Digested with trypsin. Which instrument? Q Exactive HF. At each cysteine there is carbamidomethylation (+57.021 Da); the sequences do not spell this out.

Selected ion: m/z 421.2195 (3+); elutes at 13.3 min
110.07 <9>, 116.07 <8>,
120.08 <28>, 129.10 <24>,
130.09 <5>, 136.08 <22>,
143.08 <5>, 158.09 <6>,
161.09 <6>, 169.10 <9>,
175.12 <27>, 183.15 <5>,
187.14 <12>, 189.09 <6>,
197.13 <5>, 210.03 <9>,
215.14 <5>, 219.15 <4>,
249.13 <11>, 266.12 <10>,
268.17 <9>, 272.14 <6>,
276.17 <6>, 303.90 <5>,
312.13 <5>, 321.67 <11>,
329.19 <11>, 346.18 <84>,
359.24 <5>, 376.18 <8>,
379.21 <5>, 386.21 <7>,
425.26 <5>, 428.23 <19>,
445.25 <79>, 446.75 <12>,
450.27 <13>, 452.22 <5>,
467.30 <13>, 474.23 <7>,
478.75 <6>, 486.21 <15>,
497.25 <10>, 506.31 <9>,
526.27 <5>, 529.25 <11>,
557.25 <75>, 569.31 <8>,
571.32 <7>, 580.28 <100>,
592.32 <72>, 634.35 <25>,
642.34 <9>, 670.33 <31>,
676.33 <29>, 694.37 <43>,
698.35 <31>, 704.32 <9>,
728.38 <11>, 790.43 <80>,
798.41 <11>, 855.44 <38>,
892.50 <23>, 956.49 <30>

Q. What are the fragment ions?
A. 110.07 is Imm-H; 120.08 is Imm-F; 136.08 is Imm-Y; 158.09 is y1-17; 175.12 is y1; 266.12 is int(HGA); 272.14 is y2-17; 346.18 is y3; 379.21 is int(HGAI); 428.23 is y4-17; 445.25 is y4; 486.21 is b4; 529.25 is a5; 557.25 is b5; 592.32 is y5; 670.33 is b6

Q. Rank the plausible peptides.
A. YQHGAIFVGNR, probability 0.99

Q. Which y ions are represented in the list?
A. y1, y3, y4 and y5.

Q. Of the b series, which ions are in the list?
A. b4, b5 and b6.